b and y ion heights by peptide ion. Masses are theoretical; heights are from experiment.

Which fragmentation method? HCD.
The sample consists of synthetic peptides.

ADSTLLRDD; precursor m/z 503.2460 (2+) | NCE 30
134.0448 3% = y1
187.0713 61% = b2
249.0717 7% = y2
274.1034 10% = b3
316.1741 7% = y5(2+)
366.6980 3% = y6(2+)
375.1510 3% = b4
405.1729 39% = y3
488.2351 3% = b5
518.2569 100% = y4
631.3409 94% = y5
732.3887 42% = y6
757.4203 4% = b7
819.4207 83% = y7
934.4476 18% = y8

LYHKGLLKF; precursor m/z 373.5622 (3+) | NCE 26
166.0863 32% = y1
277.1547 6% = b2
294.1812 13% = y2
353.2365 3% = y6(2+)
356.7107 2% = b6(2+)
407.2653 5% = y3
413.2527 7% = b7(2+)
414.2136 4% = b3
421.7660 78% = y7(2+)
477.3002 4% = b8(2+)
503.2976 100% = y8(2+)
520.3494 1% = y4
542.3085 2% = b4
577.3708 11% = y5
599.3300 6% = b5
705.4658 19% = y6
712.4141 16% = b6
825.4981 4% = b7
842.5247 1% = y7

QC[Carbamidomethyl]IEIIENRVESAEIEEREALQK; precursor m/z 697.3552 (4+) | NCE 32
147.1128 18% = y1
275.1714 5% = y2
289.0965 13% = b2
372.7218 3% = y6(2+)
388.2554 3% = y3
402.1806 3% = b3
437.2431 10% = y7(2+)
459.2926 3% = y4
531.2231 1% = b4
558.3064 9% = y9(2+)
596.3146 1% = y15(3+)
634.3290 17% = y16(3+)
658.3463 1% = y11(2+)
677.3431 23% = y17(3+)
692.8481 100% = b11(2+)
701.8622 5% = y12(2+)
715.0378 58% = y18(3+)
752.7325 47% = y19(3+)
757.3913 1% = b6
766.3835 4% = y13(2+)
795.7467 58% = y20(3+)
815.9178 3% = y14(2+)
833.4414 34% = y21(3+)
838.0831 1% = b21(3+)
873.4789 3% = y7
880.7693 3% = b22(3+)
886.7850 5% = y22(3+)
950.9898 3% = y16(2+)
1002.5214 4% = y8
1015.5111 3% = y17(2+)
1072.0531 5% = y18(2+)
1128.5951 3% = y19(2+)
1193.1165 3% = y20(2+)

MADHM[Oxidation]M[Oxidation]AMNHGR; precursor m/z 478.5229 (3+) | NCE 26
175.1190 5% = y1
185.1033 12% = y3(2+)
203.0849 27% = b2
232.1404 18% = y2
242.1248 8% = y4(2+)
301.6067 2% = b5(2+)
307.6450 6% = y5(2+)
318.1118 10% = b3
343.1636 2% = y6(2+)
369.1993 27% = y3
375.1244 8% = b6(2+)
410.6430 17% = b7(2+)
416.6813 5% = y7(2+)
455.1707 7% = b4
476.1632 5% = b8(2+)
483.2422 55% = y4
490.1990 18% = y8(2+)
558.7284 40% = y9(2+)
601.7141 4% = b10(2+)
602.2061 7% = b5
614.2827 17% = y5
616.2419 65% = y10(2+)
651.7604 100% = y11(2+)
685.3198 8% = y6
749.2415 4% = b6
820.2786 12% = b7
832.3552 5% = y7
979.3906 5% = y8
1065.3621 5% = b9

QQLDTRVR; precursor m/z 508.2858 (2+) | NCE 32
175.1190 91% = y1
257.1244 18% = b2
266.1717 100% = y4(2+)
274.1874 8% = y2
323.6852 5% = y5(2+)
380.2272 17% = y6(2+)
421.2299 7% = b7(2+)
444.2565 21% = y7(2+)
531.3362 43% = y4
646.3631 23% = y5
759.4471 41% = y6
841.4526 8% = b7

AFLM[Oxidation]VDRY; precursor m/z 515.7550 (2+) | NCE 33
182.0812 34% = y1
219.1128 57% = b2
332.1969 15% = b3
338.1823 22% = y2
350.1602 6% = y5(2+)
406.7022 25% = y6(2+)
453.2092 29% = y3
479.2323 3% = b4
480.2364 8% = y7(2+)
552.2776 88% = y4
699.3130 100% = y5
812.3971 77% = y6
849.4287 4% = b7
959.4655 5% = y7

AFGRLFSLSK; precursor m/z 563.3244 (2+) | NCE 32
147.1128 50% = y1
219.1128 14% = b2
234.1448 100% = y2
347.2289 14% = y3
432.2354 14% = b4
434.2609 14% = y4
454.2716 5% = y8(2+)
527.8058 18% = y9(2+)
545.3195 14% = b5
692.3879 23% = b6
694.4134 5% = y6
779.4199 68% = b7
892.5040 82% = b8
907.5359 27% = y8
979.5359 55% = b9
1054.6044 5% = y9

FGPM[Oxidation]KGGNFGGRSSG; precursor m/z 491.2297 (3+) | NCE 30
163.0713 1% = y2
205.0972 22% = b2
260.6273 4% = y6(2+)
289.1438 2% = b5(2+)
302.1499 2% = b3
334.1616 15% = y7(2+)
346.1653 2% = b7(2+)
391.1830 1% = y8(2+)
403.1867 4% = b8(2+)
406.2045 1% = y4
449.1853 5% = b4
463.2259 23% = y5
476.7209 2% = b9(2+)
512.2520 13% = y11(2+)
520.2474 100% = y6
585.7697 16% = y12(2+)
634.3018 50% = b6
655.3090 2% = b13(2+)
662.8068 64% = y14(2+)
667.3158 29% = y7
691.3232 6% = b7
781.3588 2% = y8
805.3661 5% = b8
838.3802 4% = y9
895.4017 15% = y10
1023.4966 6% = y11

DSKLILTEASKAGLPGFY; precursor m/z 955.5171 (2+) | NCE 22
483.2238 100% = y4
557.3293 22% = b5
670.4134 11% = b6
864.9802 33% = b17(2+)
1427.8104 33% = b14